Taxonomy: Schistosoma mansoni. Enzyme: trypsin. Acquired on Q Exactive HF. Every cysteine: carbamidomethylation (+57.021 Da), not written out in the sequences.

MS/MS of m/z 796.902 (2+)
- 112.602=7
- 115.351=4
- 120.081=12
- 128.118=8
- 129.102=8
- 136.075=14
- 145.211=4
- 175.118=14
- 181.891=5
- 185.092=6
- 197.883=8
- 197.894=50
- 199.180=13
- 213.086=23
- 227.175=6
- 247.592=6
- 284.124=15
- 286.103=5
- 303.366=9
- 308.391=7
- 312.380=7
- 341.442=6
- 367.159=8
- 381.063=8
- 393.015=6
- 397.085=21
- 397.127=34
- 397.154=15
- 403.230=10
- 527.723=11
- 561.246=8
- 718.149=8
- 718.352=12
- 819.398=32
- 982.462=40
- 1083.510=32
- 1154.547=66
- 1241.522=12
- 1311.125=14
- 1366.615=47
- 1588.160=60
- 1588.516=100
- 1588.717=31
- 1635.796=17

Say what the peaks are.
175.118 is y1 +R | 403.230 is y3 +VE | 718.352 is y5 +WE | 819.398 is y6 +T | 982.462 is y7 +Y | 1083.510 is y8 +T | 1154.547 is y9 +A | 1366.615 is y11 +PD | 227.175 is b2 +IL | 199.180 is a2 | 284.124 is internal-PDA | 136.075 is immonium Y

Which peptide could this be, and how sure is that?
ILPDATYTWEVER (99%)

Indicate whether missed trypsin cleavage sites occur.
Missed sites: 0.

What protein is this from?
Basement membrane-specific heparan sulfate proteoglycan core protein (A0A5K4F322), residues 2844 to 2856; number of other genes with the same peptide: 1.